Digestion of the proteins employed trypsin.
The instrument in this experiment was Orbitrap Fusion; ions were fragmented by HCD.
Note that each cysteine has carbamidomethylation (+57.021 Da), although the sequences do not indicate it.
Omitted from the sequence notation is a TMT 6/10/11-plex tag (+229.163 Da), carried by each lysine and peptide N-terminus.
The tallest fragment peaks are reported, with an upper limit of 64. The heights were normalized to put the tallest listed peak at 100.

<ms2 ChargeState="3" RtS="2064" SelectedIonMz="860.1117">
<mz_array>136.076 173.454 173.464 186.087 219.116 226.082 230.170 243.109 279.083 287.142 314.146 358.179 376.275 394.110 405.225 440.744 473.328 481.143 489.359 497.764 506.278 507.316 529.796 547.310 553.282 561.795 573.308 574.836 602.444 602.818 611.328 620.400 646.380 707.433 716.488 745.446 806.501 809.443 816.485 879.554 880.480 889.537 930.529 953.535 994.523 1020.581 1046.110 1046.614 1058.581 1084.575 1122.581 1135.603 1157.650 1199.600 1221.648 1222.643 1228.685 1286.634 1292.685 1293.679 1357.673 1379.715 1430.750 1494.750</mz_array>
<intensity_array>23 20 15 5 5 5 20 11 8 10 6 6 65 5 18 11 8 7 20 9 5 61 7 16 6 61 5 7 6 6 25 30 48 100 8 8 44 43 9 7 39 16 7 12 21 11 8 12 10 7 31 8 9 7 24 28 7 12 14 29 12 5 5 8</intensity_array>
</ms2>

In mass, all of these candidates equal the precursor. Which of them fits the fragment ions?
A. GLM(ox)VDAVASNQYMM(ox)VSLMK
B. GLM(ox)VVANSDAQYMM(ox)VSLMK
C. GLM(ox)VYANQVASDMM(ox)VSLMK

Best fit: C

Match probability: 0.95
Matched peaks:
y1	376.275
y2	507.316
y3	620.400
y4	707.433
y5	806.501
y6	953.535
y7	1084.575
y8	1199.600
y9	1286.634
y10	1357.673
b3	547.310
b4	646.380
b5	809.443
b6	880.480
b7	994.523
b8	1122.581
b9	1221.648
b10	1292.685
b11	1379.715
b12	1494.750
y6-CH4SO	889.537
y7-CH4SO	1020.581
y8-CH4SO	1135.603
y9-CH4SO	1222.643
y10-CH4SO	1293.679
b5-CH4SO	745.446
b6-CH4SO	816.485
b7-CH4SO	930.529
b8-CH4SO	1058.581
b9-CH4SO	1157.650
b10-CH4SO	1228.685
b12-CH4SO	1430.750
int. AN	186.087
int. NQ	243.109
int. MM(ox)	279.083
int. ANQ	314.146
int. DMM(ox)	394.110
int. SDMM(ox)	481.143
immonium Y	136.076
tag ion	230.170